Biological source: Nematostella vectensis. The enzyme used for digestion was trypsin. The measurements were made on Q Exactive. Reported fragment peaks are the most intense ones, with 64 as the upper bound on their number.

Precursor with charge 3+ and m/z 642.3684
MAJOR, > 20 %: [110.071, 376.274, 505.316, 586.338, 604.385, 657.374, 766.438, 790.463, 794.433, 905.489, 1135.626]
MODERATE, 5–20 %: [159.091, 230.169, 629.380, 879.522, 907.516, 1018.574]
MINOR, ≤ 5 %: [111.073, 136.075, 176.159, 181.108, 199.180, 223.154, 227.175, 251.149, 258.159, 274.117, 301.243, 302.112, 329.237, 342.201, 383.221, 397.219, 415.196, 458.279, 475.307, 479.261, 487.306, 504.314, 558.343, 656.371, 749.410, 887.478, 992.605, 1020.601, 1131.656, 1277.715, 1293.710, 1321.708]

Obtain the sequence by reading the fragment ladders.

Precursor: m/z 642.3684; charge: 3+; neutral mass: 1924.083 Da.

Series: y; read from: C-terminus; start: water plus a proton (19.018):
y1 376.274: +357.256 = K(+229.16)
y2 505.316: +129.042 = E
y3 604.385: +99.069 = V
y4 790.463: +186.078 = W
y5 905.489: +115.026 = D
y6 1018.574: +113.085 = L/I
y7 1131.656: +113.082 = L/I
Interval from the last y ion to the full peptide (MH+): 793.43 = residues left unassigned

Reading the b ions from the N-terminus, with a proton (1.007) as the start:
b1 329.237: +328.230 = V with the terminal +229.16
b2 458.279: +129.042 = E
b3 586.338: +128.059 = Q
b4 657.374: +71.036 = A
b5 794.433: +137.059 = H
b6 907.516: +113.083 = L/I
b7 1020.601: +113.085 = L/I
b8 1135.626: +115.025 = D
b9 1321.708: +186.082 = W
From the end of the b ladder to the whole peptide (MH+, less water): 585.37 = residues left unassigned

(tmt)-VEQAHIIDWVEK(tmt) matches; calculated mass 1924.082 Da. The ladders do not distinguish L from I.

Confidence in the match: 99%
Fragment ions: immonium H at 110.071, immonium H+i at 111.073, immonium W at 159.091, internal II-28 at 199.180, internal HI-28 at 223.154, internal II at 227.175, cleaved tag at 230.169, internal HI at 251.149, internal DW-28 at 274.117, a1 at 301.243, internal DW at 302.112, b1 at 329.237, internal IID at 342.201, y1 at 376.274, internal IDW at 415.196, b2 at 458.279, internal HIID at 479.261, y2-18 at 487.306, y2 at 505.316, a3 at 558.343, b3 at 586.338, y3 at 604.385, a4 at 629.380, b4 at 657.374, a5 at 766.438, y4 at 790.463, b5 at 794.433, a6 at 879.522, y5-18 at 887.478, y5 at 905.489, b6 at 907.516, a7 at 992.605, y6 at 1018.574, b7 at 1020.601, y7 at 1131.656, b8 at 1135.626, a9 at 1293.710, b9 at 1321.708